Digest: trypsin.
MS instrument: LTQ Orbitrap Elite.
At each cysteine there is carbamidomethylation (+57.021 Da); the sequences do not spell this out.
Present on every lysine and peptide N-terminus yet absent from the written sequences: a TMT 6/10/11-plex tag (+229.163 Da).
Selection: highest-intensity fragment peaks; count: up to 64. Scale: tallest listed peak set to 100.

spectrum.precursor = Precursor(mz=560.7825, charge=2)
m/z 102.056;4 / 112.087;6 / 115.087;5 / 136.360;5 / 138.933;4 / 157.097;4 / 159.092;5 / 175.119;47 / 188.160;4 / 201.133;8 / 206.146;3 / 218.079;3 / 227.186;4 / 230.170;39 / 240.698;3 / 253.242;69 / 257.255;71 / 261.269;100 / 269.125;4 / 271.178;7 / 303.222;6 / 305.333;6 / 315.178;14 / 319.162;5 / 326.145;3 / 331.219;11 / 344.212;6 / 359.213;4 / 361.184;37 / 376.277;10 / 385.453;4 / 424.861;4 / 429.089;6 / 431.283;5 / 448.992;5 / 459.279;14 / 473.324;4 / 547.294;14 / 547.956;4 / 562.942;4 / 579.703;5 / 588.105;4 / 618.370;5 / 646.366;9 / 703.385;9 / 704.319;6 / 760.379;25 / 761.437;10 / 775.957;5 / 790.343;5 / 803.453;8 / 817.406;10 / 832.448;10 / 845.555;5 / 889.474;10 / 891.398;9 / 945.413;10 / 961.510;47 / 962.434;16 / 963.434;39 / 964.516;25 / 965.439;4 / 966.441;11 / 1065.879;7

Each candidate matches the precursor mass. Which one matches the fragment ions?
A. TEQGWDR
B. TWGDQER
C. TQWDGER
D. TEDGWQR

TQWDGER, labeled C.

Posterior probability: 0.85
Peak annotations: 175.12 y1, 230.17 intact tag, 361.18 y3, 760.38 b4, 459.28 b2, 331.22 b1, 817.41 b5, 303.22 a1, 112.09 imm(R-NH3), 790.34 y6, 431.28 a2, 159.09 imm(W), 102.06 imm(E)